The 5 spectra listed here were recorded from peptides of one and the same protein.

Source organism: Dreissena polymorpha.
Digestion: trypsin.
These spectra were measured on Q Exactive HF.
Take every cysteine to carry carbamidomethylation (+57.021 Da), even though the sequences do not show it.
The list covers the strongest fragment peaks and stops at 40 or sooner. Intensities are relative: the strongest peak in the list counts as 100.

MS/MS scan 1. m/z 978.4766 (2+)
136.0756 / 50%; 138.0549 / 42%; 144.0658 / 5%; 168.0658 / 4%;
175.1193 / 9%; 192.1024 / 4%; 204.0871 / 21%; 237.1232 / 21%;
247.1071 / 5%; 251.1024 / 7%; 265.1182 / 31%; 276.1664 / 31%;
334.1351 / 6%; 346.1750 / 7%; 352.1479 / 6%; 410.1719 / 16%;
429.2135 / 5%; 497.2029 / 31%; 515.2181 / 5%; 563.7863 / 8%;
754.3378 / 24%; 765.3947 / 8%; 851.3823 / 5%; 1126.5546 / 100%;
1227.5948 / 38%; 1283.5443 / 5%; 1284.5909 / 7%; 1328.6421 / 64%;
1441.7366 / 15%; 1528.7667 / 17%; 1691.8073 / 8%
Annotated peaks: Y immonium (136.0756) | y1 (175.1193) | a2 (237.1232) | b2-H2O (247.1071) | internal YS (251.1024) | b2 (265.1182) | y2 (276.1664) | internal TPF (346.1750) | internal TYS (352.1479) | b3-H2O (410.1719) | b4-H2O (497.2029) | b4 (515.2181) | y9²⁺ (563.7863) | y6 (754.3378) | y9 (1126.5546) | y10 (1227.5948) | y11 (1328.6421) | y12 (1441.7366) | y13 (1528.7667)
Matches:
  YTYSITTPFKGYEETR 0.99

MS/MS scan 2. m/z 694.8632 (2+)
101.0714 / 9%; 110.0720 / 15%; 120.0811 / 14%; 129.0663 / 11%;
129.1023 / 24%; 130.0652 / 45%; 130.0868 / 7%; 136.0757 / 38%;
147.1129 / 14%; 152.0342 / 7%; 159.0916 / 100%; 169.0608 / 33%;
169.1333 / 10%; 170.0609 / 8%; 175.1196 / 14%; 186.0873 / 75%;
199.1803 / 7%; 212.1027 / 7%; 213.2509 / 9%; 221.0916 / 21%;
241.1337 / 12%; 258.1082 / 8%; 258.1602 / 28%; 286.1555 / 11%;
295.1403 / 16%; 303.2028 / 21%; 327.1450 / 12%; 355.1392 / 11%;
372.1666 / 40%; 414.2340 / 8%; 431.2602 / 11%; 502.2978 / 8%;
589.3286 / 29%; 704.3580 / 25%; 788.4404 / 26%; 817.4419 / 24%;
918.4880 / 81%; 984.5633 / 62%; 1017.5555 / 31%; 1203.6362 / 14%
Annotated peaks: Q immonium (101.0714) | y1-H2O (129.1023) | y1-NH3 (130.0868) | y1 (147.1129) | W immonium (159.0916) | b2-NH3 (169.0608) | b2 (186.0873) | internal WV-CO (258.1602) | internal WV (286.1555) | y3 (303.2028) | b3-NH3 (355.1392) | b3 (372.1666) | y4-NH3 (414.2340) | y4 (431.2602) | y5 (502.2978) | y6 (589.3286) | y7 (704.3580) | y8 (817.4419) | y9 (918.4880) | y10 (1017.5555) | y11 (1203.6362)
Matches:
  GQWVTLDSAQGVK 0.99

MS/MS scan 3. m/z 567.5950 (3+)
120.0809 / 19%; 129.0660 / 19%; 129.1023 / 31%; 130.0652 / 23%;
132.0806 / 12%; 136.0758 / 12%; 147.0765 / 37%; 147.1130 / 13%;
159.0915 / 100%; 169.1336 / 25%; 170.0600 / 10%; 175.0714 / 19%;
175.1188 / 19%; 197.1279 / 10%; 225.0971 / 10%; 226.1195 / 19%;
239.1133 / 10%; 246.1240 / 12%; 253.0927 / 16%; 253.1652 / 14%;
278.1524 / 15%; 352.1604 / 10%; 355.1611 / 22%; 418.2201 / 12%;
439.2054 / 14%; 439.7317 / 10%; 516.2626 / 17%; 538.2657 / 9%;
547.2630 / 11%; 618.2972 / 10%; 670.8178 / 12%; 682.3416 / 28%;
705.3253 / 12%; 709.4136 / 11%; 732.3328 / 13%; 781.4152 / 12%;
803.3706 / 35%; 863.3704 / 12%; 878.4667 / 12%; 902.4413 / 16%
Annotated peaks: y1-H2O (129.1023) | a2 (147.0765) | y1 (147.1130) | W immonium (159.0915) | b2 (175.0714) | y2 (278.1524) | internal VDH (352.1604) | y4 (516.2626) | y11-H2O²⁺ (618.2972) | y12²⁺ (670.8178) | y6 (732.3328) | y7 (803.3706) | y8 (902.4413)
Matches:
  SSWSVDHVATDTHMK 0.99

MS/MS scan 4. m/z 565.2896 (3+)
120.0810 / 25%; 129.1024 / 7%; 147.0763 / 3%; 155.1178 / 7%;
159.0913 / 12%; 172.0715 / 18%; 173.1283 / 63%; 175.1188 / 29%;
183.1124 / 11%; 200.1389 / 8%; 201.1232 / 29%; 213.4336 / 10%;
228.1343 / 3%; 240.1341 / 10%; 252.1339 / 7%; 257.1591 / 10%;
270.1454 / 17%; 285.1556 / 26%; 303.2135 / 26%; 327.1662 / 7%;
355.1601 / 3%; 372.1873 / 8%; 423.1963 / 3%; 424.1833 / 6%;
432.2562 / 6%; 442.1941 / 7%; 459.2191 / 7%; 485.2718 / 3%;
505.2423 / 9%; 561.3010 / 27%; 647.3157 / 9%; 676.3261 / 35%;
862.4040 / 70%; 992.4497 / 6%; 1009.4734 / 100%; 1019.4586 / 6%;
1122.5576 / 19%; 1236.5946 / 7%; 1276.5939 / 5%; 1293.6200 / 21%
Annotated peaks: F immonium (120.0810) | W immonium (159.0913) | internal GN (172.0715) | a2 (173.1283) | y1 (175.1188) | b2-H2O (183.1124) | internal NI-CO (200.1389) | b2 (201.1232) | internal NI (228.1343) | b3-H2O (270.1454) | internal LGN (285.1556) | y2 (303.2135) | internal SLGN (372.1873) | y6-NH3²⁺ (423.1963) | y3 (432.2562) | y7²⁺ (505.2423) | y4 (561.3010) | y10²⁺ (647.3157) | y5 (676.3261) | y6 (862.4040) | y7-NH3 (992.4497) | y7 (1009.4734) | y8 (1122.5576) | y9 (1236.5946) | y10-NH3 (1276.5939) | y10 (1293.6200)
Matches:
  ISSLGNIFWDEEKR 0.99

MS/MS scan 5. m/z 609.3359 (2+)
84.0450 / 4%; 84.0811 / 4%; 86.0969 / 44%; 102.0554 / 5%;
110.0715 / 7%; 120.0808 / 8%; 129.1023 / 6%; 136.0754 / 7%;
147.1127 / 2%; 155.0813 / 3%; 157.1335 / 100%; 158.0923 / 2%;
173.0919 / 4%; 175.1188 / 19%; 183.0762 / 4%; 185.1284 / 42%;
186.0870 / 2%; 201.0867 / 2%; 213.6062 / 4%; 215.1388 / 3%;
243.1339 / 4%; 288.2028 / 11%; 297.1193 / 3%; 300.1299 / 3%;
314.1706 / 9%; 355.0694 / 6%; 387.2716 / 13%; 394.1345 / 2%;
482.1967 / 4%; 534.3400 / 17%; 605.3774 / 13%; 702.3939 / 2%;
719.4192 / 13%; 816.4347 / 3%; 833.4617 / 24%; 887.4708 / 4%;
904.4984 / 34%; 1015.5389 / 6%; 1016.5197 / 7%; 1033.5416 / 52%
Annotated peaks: E-H2O immonium (84.0450) | L/I immonium (86.0969) | E immonium (102.0554) | F immonium (120.0808) | a2 (157.1335) | y1-NH3 (158.0923) | internal EA-CO (173.0919) | y1 (175.1188) | internal EA-H2O (183.0762) | b2 (185.1284) | internal AN (186.0870) | internal EA (201.0867) | internal IE-CO (215.1388) | internal IE (243.1339) | y2 (288.2028) | internal ANN (300.1299) | b3 (314.1706) | y3 (387.2716) | y4 (534.3400) | y5 (605.3774) | y6-NH3 (702.3939) | y6 (719.4192) | y7-NH3 (816.4347) | y7 (833.4617) | y8-NH3 (887.4708) | y8 (904.4984) | y9-H2O (1015.5389) | y9-NH3 (1016.5197) | y9 (1033.5416)
Matches:
  AIEANNAFVIR 0.99

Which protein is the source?
VWFD domain-containing protein (DPMN_105036, A0A9D4H8U5).